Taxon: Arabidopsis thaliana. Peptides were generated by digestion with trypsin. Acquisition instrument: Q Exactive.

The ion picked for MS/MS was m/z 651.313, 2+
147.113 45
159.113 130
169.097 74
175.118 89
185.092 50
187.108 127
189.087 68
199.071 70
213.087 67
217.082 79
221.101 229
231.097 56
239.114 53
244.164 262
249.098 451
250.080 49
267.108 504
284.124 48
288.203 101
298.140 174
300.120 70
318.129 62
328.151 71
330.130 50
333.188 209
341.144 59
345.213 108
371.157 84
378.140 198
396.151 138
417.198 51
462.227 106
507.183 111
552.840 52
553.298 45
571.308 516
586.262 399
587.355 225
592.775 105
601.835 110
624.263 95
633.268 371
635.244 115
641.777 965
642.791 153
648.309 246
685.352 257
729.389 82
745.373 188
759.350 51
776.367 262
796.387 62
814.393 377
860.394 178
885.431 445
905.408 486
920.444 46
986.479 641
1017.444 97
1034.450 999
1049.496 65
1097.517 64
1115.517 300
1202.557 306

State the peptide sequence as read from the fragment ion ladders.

From precursor m/z 651.313 and charge 2+, the neutral mass comes to 1300.611 Da.

Starting from water plus a proton (19.018), the y series reads from the C-terminus:
y1 147.113: +128.095 = K
y2 244.164: +97.051 = P
y3 345.213: +101.049 = T
y5 571.308: +226.095 = tentatively E + P, order unknown
y6 685.352: +114.044 = N
y7 814.393: +129.041 = E
y8 885.431: +71.038 = A
y9 986.479: +101.048 = T
y10 1115.517: +129.038 = E
y11 1202.557: +87.040 = S
The last y ion falls 99.06 short of MH+, which corresponds to V

b series from the N-terminal end, starting value H+ (1.007):
b2 187.108: +186.101 = tentatively S + V, order unknown
b4 417.198: +230.090 = tentatively E + T, or M + V, order unknown

Combined: VSETAEN<226.095>TPK. These steps give only the mass of each gap.

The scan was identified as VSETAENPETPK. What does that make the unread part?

226.095: PE, 226.095 by calculation
Whole peptide: calculated 1300.615 Da, measured 1300.611.

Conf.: 99%
Fragment annotation:
147.113  y1
159.113  a2
169.097  b2-H2O
187.108  b2
244.164  y2
298.140  b3-H2O
300.120  internal SET-H2O
318.129  internal SET
328.151  internal PET
341.144  internal ENP
345.213  y3
417.198  b4
553.298  y5-H2O
571.308  y5
592.775  y11-H2O²⁺
685.352  y6
796.387  y7-H2O
814.393  y7
885.431  y8
986.479  y9
1097.517  y10-H2O
1115.517  y10
1202.557  y11
Further peaks fit a co-eluting peptide: EHEEQWEGTR, 2+, precursor 650.78. Ions: y1 175.118, b2 267.108, y3 333.188, b3 396.151, y4 462.227, y5 648.309, y6 776.367, y7 905.408, y8 1034.450